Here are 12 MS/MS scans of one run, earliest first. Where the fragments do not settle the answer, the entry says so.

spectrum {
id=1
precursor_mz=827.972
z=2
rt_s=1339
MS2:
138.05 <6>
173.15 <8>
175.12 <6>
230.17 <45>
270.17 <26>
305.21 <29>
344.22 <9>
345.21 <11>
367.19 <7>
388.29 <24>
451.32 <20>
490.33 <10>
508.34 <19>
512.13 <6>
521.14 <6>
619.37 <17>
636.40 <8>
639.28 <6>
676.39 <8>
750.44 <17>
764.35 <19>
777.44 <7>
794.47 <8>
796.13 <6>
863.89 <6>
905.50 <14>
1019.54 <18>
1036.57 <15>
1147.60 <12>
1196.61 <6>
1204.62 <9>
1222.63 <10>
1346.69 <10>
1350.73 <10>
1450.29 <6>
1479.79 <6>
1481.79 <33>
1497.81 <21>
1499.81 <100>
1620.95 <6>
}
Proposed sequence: K(tmtpro)GEGTQNQGK(tmtpro)
Confidence in the match: 95%
Runners-up: (tmtpro)-KGEGTQNQGK(tmtpro), probability 5%
Calculated monoisotopic mass: 1653.9295 Da
Protein match: Ribosome-binding protein 1 (Rrbp1, Q99PL5)
Protein's organism: Mus musculus
Matched peaks (top candidate): 305.21 -> tag ion, 451.32 -> y1, 490.33 -> b2, 508.34 -> y2, 619.37 -> b3, 636.40 -> y3, 676.39 -> b4, 750.44 -> y4, 777.44 -> b5, 905.50 -> b6, 1019.54 -> b7, 1036.57 -> y7, 1147.60 -> b8, 1204.62 -> b9, 1222.63 -> y9

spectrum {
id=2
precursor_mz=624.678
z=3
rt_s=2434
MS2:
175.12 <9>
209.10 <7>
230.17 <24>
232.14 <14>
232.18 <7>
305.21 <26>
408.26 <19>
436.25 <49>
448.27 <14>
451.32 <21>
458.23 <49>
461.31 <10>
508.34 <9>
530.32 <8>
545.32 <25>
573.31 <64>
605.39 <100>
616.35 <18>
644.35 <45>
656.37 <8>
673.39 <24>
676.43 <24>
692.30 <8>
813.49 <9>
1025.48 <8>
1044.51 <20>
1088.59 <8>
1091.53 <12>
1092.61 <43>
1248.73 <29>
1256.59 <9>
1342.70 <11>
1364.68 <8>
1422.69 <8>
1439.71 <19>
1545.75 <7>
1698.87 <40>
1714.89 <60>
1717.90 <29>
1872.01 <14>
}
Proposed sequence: (tmtpro)-RPDQQLQGDGK(tmtpro) + a sodium ion in place of a proton (+21.982 Da) (site open)
Confidence in the match: 40%
Runners-up: other, probability 60%
Matched peaks: 305.21 -> tag ion, 451.32 -> y1, 461.31 -> b1, 508.34 -> y2, 656.37 -> b3-NH3, 673.39 -> b3, 1364.68 -> b9, 1872.01 -> p

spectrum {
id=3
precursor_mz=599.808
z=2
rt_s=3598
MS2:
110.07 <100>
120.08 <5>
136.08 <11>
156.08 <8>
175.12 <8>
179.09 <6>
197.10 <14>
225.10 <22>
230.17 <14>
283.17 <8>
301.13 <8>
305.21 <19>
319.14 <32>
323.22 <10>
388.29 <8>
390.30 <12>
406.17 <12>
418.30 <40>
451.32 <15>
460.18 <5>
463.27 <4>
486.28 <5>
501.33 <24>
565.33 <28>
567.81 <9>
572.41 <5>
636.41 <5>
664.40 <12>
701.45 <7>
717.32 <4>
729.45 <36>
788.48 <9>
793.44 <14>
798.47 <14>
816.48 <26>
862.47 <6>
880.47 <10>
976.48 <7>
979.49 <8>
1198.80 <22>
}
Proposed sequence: (tmtpro)-LM(ox)VESHY
Confidence in the match: 99%
Runners-up: none
Calculated monoisotopic mass: 1197.6025 Da
Protein match: Galactokinase (Galk1, Q9R0N0)
Protein's organism: Mus musculus
Specificity: one end was not made by the enzyme
Matched peaks: 110.07 -> Imm-H, 136.08 -> Imm-Y, 197.10 -> internal SH-CO, 225.10 -> internal SH, 301.13 -> y2-H2O, 305.21 -> tag ion, 319.14 -> y2, 390.30 -> a1, 406.17 -> y3, 418.30 -> b1, 501.33 -> b2-CH4SO, 565.33 -> b2, 567.81 -> p-CH4SO 2+, 636.41 -> a3, 664.40 -> b3, 717.32 -> y6-CH4SO, 729.45 -> b4-CH4SO, 793.44 -> b4, 816.48 -> b5-CH4SO, 862.47 -> b5-H2O, 880.47 -> b5

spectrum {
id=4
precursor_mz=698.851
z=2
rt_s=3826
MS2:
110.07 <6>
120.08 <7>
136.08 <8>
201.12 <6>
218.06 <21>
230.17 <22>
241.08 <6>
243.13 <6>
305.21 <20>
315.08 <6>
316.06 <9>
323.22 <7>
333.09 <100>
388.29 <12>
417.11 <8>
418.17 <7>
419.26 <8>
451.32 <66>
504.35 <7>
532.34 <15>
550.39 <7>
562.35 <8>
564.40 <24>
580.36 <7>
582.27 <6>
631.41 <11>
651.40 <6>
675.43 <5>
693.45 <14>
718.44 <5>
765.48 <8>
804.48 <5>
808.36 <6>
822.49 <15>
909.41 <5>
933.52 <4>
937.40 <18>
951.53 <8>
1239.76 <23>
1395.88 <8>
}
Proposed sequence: C(cam)GDLEEELK(tmtpro)
Confidence in the match: 99%
Runners-up: none
Calculated monoisotopic mass: 1395.6876 Da
Matched peaks: 218.06 -> b2, 243.13 -> internal LE, 305.21 -> tag ion, 315.08 -> b3-H2O, 333.09 -> b3, 451.32 -> y1, 564.40 -> y2, 675.43 -> y3-H2O, 693.45 -> y3, 804.48 -> y4-H2O, 822.49 -> y4, 933.52 -> y5-H2O, 951.53 -> y5

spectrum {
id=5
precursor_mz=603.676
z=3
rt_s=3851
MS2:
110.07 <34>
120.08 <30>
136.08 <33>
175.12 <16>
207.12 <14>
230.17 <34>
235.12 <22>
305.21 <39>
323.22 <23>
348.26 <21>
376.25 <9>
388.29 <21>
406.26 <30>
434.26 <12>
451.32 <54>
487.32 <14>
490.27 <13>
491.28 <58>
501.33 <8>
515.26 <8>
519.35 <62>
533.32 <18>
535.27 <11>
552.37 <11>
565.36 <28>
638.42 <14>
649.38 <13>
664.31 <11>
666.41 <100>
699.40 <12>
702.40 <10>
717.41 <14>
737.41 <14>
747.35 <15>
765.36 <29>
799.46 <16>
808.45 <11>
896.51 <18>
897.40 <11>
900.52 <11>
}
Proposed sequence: (tmtpro)-TIFPHTAGN(deam)NK(tmtpro)
Confidence in the match: 90%
Runners-up: (tmtpro)-TIFPHTAGNN(deam)K(tmtpro), probability 5%
Calculated monoisotopic mass: 1808.0078 Da
Protein match: BAR/IMD domain-containing adapter protein 2-like 1 (Baiap2l1, Q9DBJ3)
Protein's organism: Mus musculus
Matched peaks (top candidate): 110.07 -> Imm-H, 120.08 -> Imm-F, 207.12 -> internal PH-CO, 235.12 -> internal PH, 305.21 -> tag ion, 406.26 -> b1, 451.32 -> y1, 501.33 -> b2-H2O, 519.35 -> b2, 565.36 -> y2, 638.42 -> a3, 666.41 -> b3, 737.41 -> y4, 808.45 -> y5, 900.52 -> b5

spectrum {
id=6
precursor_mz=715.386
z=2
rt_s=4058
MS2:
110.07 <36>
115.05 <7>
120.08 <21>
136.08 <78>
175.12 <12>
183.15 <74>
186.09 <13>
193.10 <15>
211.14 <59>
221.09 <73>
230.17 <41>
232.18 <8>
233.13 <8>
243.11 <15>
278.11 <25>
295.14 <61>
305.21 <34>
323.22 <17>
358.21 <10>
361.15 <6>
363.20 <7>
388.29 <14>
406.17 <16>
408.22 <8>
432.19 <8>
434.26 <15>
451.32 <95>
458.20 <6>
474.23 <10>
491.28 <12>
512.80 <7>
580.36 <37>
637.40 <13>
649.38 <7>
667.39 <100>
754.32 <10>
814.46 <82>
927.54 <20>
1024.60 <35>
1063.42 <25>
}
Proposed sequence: YGGQPLFSEK(tmtpro)
Confidence in the match: 99%
Runners-up: none
Calculated monoisotopic mass: 1428.7574 Da
Protein match: Heterogeneous nuclear ribonucleoprotein U-like protein 2 (Hnrnpul2, Q00PI9)
Protein's organism: Mus musculus
Matched peaks: 115.05 -> internal GG, 120.08 -> Imm-F, 136.08 -> Imm-Y, 183.15 -> internal PL-CO, 186.09 -> internal GQ, 193.10 -> a2, 211.14 -> internal PL, 221.09 -> b2, 243.11 -> internal GGQ, 278.11 -> b3, 305.21 -> tag ion, 358.21 -> internal PLF, 406.17 -> b4, 451.32 -> y1, 512.80 -> y6 2+, 580.36 -> y2, 649.38 -> y3-H2O, 667.39 -> y3, 814.46 -> y4, 927.54 -> y5, 1024.60 -> y6

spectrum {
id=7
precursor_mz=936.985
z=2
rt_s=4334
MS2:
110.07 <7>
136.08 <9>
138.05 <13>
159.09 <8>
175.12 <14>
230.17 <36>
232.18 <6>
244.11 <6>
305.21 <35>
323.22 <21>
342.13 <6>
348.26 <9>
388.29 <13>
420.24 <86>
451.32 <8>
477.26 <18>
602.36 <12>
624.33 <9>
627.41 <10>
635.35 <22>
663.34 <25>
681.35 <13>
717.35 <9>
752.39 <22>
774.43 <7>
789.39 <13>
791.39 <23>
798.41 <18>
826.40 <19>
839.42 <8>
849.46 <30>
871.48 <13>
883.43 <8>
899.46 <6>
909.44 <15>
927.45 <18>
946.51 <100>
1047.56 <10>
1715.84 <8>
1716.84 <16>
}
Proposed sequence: (tmtpro)-N(deam)GWYTPPK(tmtpro)EDG
Confidence in the match: 99%
Runners-up: none
Calculated monoisotopic mass: 1871.9551 Da
Matched peaks: 136.08 -> Imm-Y, 159.09 -> Imm-W, 244.11 -> internal GW, 305.21 -> tag ion, 420.24 -> b1, 477.26 -> b2, 627.41 -> internal PPK(tmtpro), 635.35 -> a3, 663.34 -> b3, 774.43 -> internal PK(tmtpro)ED, 798.41 -> a4, 826.40 -> b4, 849.46 -> y5, 871.48 -> internal PPK(tmtpro)ED, 899.46 -> a5, 909.44 -> b5-H2O, 927.45 -> b5, 946.51 -> y6, 1047.56 -> y7

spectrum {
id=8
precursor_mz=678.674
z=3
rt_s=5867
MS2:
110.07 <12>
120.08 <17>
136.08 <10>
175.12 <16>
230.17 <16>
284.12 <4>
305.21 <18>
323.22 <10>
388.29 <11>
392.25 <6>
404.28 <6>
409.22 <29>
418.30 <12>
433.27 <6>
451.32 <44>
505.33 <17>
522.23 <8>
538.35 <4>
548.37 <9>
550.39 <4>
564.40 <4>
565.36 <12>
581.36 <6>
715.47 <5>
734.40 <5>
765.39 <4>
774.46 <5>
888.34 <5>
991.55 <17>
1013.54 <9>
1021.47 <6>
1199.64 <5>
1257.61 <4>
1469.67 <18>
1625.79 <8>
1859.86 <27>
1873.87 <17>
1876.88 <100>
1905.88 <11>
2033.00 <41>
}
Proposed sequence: (tmtpro)-QQSEEDLLLQDFSR, carrying a sodium ion in place of a proton (+21.982 Da) at an undetermined site
Confidence in the match: 40%
Runners-up: other, probability 60%
Matched peaks: 120.08 -> Imm-F, 175.12 -> y1, 305.21 -> tag ion, 409.22 -> y3, 433.27 -> b1, 765.39 -> y6, 991.55 -> y8, 1257.61 -> y10, 1625.79 -> b11

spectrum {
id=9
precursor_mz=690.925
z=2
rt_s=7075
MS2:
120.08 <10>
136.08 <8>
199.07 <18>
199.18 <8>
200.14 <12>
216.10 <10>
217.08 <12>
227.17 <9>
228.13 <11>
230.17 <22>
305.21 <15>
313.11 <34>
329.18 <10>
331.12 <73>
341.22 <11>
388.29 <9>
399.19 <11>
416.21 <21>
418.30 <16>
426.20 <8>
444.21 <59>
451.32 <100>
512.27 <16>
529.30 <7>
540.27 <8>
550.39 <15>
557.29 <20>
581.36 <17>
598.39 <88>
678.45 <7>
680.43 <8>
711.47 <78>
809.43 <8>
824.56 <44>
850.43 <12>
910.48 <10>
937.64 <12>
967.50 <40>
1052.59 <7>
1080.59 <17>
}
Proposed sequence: DTNLLILFK(tmtpro)
Confidence in the match: 99%
Runners-up: none
Calculated monoisotopic mass: 1379.8349 Da
Protein match: Lupus La protein homolog (Ssb, P32067)
Protein's organism: Mus musculus
Matched peaks: 120.08 -> Imm-F, 199.07 -> b2-H2O, 199.18 -> internal LL-CO, 200.14 -> internal NL-CO, 216.10 -> internal TN, 217.08 -> b2, 227.17 -> internal LL, 228.13 -> internal NL, 305.21 -> tag ion, 313.11 -> b3-H2O, 329.18 -> internal TNL, 331.12 -> b3, 341.22 -> internal NLL, 416.21 -> a4, 426.20 -> b4-H2O, 444.21 -> b4, 451.32 -> y1, 529.30 -> a5, 540.27 -> b5-NH3, 557.29 -> b5, 581.36 -> y2-NH3, 598.39 -> y2, 711.47 -> y3, 824.56 -> y4, 937.64 -> y5

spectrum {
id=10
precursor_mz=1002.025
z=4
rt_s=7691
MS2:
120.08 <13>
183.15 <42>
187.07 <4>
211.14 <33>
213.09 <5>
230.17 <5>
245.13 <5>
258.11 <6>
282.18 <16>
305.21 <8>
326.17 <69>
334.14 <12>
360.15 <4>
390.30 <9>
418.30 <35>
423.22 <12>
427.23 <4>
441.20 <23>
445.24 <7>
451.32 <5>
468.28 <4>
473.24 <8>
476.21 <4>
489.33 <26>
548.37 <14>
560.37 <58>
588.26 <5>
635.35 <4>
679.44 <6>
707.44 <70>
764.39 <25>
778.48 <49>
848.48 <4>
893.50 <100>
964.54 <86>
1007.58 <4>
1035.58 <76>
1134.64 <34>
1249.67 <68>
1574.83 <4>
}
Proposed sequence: (tmtpro)-SGWEPPLDVLQEAPWEVEGLASVPSDQLTPK(tmtpro) plus a sodium ion in place of a proton (+21.982 Da), site not determined
Confidence in the match: 40%
Runners-up: other, probability 60%
Matched peaks: 305.21 -> tag ion, 451.32 -> y1, 548.37 -> y2, 635.35 -> b3, 764.39 -> b4

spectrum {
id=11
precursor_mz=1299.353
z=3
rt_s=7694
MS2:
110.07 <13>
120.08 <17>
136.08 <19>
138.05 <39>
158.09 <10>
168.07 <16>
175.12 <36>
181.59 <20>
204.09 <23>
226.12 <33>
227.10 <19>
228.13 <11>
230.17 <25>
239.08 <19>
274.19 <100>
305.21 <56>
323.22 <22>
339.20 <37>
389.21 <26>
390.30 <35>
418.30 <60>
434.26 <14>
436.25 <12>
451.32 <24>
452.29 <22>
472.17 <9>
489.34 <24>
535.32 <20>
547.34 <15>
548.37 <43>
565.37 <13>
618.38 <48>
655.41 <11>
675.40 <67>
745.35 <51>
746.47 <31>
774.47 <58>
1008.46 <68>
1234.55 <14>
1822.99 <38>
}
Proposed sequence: (tmtpro)-ELAC(cam)DDPEAEQVALLAVDYLNNHLLQGFK(tmtpro) selected as M+2
Confidence in the match: 85%
Runners-up: other, probability 15%
Calculated monoisotopic mass: 3893.0166 Da
Protein match: Alpha-2-HS-glycoprotein (Ahsg, P29699)
Protein's organism: Mus musculus
Matched peaks: 110.07 -> Imm-H, 120.08 -> Imm-F, 136.08 -> Imm-Y, 305.21 -> tag ion, 434.26 -> b1, 451.32 -> y1, 547.34 -> b2, 618.38 -> b3, 655.41 -> y3, 1008.46 -> b6, 1234.55 -> b8

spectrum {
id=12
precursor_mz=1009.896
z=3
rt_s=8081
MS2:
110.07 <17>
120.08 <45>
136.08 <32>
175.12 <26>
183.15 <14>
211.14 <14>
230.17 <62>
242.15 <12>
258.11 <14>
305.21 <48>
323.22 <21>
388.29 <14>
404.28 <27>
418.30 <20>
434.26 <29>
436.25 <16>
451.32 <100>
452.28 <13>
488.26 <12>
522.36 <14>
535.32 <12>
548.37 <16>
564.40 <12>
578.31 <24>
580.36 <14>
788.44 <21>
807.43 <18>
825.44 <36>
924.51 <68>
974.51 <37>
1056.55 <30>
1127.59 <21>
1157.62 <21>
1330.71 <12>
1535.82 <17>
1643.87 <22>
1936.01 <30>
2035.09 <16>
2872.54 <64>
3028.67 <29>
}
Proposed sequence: (tmtpro)-EGSPLEGLALLEALSEVVQSVEK(tmtpro) + a sodium ion in place of a proton (+21.982 Da) (site open)
Confidence in the match: 40%
Runners-up: other, probability 60%
Matched peaks: 242.15 -> internal GLA, 305.21 -> tag ion, 434.26 -> b1, 451.32 -> y1, 578.31 -> b3, 580.36 -> y2, 788.44 -> b5, 974.51 -> b7, 1535.82 -> b12, 1643.87 -> y12, 1936.01 -> b16, 2035.09 -> b17

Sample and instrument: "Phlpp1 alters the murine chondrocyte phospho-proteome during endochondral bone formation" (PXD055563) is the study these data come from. Biological source: Mus musculus. Conditions of this sample: material: chondrocytes; extract: total protein (unenriched); fraction: 12. Proteins were proteolysed with trypsin. Recorded on Orbitrap Fusion Lumos.